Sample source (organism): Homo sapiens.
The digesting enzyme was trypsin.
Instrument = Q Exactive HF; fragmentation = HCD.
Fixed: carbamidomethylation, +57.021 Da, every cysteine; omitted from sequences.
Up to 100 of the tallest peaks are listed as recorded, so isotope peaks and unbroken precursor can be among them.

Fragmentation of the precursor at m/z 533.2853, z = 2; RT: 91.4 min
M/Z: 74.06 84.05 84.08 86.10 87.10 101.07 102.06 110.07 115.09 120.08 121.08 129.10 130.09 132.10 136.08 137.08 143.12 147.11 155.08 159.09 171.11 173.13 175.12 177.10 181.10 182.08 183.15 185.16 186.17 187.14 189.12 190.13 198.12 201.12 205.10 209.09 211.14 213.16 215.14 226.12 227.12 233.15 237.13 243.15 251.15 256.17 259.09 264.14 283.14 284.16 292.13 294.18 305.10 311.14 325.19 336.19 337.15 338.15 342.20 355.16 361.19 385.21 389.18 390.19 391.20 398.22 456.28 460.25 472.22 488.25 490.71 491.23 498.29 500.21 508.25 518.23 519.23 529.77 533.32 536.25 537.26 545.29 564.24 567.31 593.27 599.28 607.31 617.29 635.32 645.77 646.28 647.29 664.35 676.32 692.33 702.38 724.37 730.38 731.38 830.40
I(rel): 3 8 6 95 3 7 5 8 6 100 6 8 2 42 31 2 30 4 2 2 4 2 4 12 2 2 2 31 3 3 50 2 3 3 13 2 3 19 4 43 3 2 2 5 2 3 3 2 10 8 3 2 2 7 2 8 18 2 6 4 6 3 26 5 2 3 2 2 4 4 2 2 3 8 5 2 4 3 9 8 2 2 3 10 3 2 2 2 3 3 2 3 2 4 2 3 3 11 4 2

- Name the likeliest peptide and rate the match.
  * VIEPQYFGL, 0.98

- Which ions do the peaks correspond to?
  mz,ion
132.10,y_1
189.12,y_2
336.19,y_3
724.37,y_6
213.16,b_2
342.20,b_3
567.31,b_5
730.38,b_6
171.11,y_2-H2O
185.16,a_2
702.38,a_6
177.10,internal FG-CO
198.12,internal PQ-CO
205.10,internal FG
226.12,internal PQ
264.14,internal QY-CO
283.14,internal YF-CO
292.13,internal QY
311.14,internal YF
337.15,internal EPQ-H2O
355.16,internal EPQ
389.18,internal PQY
518.23,internal EPQY
536.25,internal PQYF
84.05,immonium E-H2O
86.10,immonium L/I
101.07,immonium Q
102.06,immonium E
120.08,immonium F
136.08,immonium Y
87.10,immonium L/I iso1
121.08,immonium F iso1
137.08,immonium Y iso1
186.17,a_2 iso1
190.13,y_2 iso1
227.12,internal PQ iso1
338.15,internal EPQ-H2O iso1
390.19,internal PQY iso1
731.38,b_6 iso1

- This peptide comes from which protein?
  Leucine-rich PPR motif-containing protein, mitochondrial (LRPPRC, P42704), residues 1210 to 1218.

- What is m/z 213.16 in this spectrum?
  The signal at m/z 213.16 is annotated b_2: the first 2 residues (VI), charge 1+.

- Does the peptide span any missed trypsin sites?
  No.